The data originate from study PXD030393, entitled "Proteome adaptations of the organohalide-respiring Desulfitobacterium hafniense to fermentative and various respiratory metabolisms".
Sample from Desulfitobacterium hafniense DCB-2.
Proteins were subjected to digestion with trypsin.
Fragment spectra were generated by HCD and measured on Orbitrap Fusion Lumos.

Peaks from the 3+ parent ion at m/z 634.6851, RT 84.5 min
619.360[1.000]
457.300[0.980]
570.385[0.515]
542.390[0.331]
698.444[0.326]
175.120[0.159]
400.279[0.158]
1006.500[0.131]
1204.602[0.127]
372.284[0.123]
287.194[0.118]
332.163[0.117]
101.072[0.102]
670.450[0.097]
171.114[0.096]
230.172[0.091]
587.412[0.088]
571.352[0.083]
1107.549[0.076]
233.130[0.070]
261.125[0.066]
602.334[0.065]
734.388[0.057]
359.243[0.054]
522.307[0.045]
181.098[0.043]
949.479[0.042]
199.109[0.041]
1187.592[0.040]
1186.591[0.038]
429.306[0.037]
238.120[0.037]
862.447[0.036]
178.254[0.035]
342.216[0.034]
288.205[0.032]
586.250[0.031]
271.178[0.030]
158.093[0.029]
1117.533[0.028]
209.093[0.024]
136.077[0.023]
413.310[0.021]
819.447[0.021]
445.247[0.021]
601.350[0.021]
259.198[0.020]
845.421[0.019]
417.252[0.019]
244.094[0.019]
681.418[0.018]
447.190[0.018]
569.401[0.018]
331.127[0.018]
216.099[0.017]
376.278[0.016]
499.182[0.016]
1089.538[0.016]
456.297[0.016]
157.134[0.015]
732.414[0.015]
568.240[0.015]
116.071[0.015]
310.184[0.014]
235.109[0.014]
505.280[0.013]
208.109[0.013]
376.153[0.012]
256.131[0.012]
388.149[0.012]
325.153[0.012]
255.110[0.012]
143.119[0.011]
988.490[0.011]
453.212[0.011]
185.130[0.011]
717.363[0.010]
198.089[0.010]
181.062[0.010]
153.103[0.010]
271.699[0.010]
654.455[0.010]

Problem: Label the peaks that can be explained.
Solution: 175.120 [y1 +R] | 288.205 [y2 +L] | 359.243 [y3 +A] | 522.307 [y4 +Y] | 619.360 [y5 +P] | 310.184 [y5 2+] | 734.388 [y6 +D] | 862.447 [y7 +Q] | 949.479 [y8 +S] | 1006.500 [y9 +G] | 1107.549 [y10 +T] | 1204.602 [y11 +P] | 287.194 [b1 +[+229.1629]-G] | 400.279 [b2 +I] | 457.300 [b3 +G] | 570.385 [b4 +I] | 698.444 [b5 +Q] | 158.093 [y1-NH3] | 271.178 [y2-NH3] | 342.216 [y3-NH3] | 505.280 [y4-NH3] | 602.334 [y5-NH3] | 717.363 [y6-NH3] | 845.421 [y7-NH3] | 988.490 [y9-H2O] | 1089.538 [y10-H2O] | 1186.591 [y11-H2O] | 681.418 [b5-NH3] | 259.198 [a1] | 372.284 [a2] | 429.306 [a3] | 542.390 [a4] | 670.450 [a5] | 143.119 [internal IG-CO] | 157.134 [internal AL-CO] | 171.114 [internal IG] | 181.098 [internal PT-H2O] | 185.130 [internal AL] | 198.089 [internal SQ-H2O] | 199.109 [internal PT] | 216.099 [internal SQ] | 233.130 [internal PY-CO] | 235.109 [internal YA] | 238.120 [internal PTG-H2O] | 244.094 [internal QD] | 256.131 [internal PTG] | 261.125 [internal PY] | 331.127 [internal SQD] | 332.163 [internal PYA] | 376.153 [internal DPY] | 388.149 [internal GSQD] | 445.247 [internal PYAL] | 447.190 [internal DPYA] | 586.250 [internal PTGSQD] | 101.072 [Q immonium] | 136.077 [Y immonium] | 230.172 [tag ion] | 1187.592 [y11-H2O iso1]

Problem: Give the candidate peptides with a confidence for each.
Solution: [+229.1629]-GIGIQPTGSQDPYALR [99%]

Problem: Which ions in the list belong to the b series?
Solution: b1, b2, b3, b4 and b5.